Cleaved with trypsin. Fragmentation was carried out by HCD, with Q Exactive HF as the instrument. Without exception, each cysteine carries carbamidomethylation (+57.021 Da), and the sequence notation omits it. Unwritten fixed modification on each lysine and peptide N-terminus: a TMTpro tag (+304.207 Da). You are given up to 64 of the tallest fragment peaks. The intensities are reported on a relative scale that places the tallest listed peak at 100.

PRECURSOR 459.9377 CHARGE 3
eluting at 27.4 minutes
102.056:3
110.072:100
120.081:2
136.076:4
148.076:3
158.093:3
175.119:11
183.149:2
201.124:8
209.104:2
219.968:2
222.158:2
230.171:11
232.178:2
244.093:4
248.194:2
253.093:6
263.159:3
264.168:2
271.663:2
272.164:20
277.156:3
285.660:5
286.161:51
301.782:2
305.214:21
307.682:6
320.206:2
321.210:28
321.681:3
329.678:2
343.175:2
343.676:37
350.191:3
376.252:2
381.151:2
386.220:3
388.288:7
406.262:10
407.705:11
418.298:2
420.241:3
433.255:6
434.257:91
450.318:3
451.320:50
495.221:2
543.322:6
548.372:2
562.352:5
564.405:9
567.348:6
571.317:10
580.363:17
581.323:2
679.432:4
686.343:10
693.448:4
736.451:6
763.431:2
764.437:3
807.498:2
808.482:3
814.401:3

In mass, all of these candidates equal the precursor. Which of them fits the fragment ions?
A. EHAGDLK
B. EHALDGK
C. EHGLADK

A. How many b and y ions match? 12 for A, 7 for B and 5 for C.

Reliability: confident, 99%
Assignments:
  102.056 Imm-E
  110.072 Imm-H
  209.104 HA internal
  244.093 AGD internal
  277.156 b2-18^2+
  286.161 b2^2+
  305.214 tag ion
  321.681 b3^2+
  350.191 b4^2+
  381.151 HAGD internal
  406.262 a1
  407.705 b5^2+
  434.257 b1
  451.320 y1
  543.322 a2
  564.405 y2
  571.317 b2
  679.432 y3
  736.451 y4
  807.498 y5
  814.401 b5